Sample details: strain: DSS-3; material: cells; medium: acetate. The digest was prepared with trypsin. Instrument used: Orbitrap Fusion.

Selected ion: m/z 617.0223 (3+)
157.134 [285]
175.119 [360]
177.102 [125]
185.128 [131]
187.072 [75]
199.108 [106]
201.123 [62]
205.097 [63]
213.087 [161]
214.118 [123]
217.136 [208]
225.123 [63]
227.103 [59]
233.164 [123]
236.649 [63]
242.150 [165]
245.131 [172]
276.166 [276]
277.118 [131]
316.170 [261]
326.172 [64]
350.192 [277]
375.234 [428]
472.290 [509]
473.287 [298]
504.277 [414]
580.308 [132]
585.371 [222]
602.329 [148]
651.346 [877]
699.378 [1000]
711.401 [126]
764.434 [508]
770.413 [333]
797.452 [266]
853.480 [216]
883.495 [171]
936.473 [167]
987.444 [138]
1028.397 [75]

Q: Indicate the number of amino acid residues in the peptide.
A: 18 residues long.

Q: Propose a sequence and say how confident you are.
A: LQLDGLAAALLAPEVQAR, very strong, 99%

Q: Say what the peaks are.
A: 175.119 y1; 214.118 internal AAA; 225.123 b2-NH3; 242.150 b2; 326.172 internal PEV; 350.192 y6++; 473.287 y4; 602.329 y5; 699.378 y6; 711.401 b7; 764.434 b8-H2O; 770.413 y7; 853.480 b9; 883.495 y8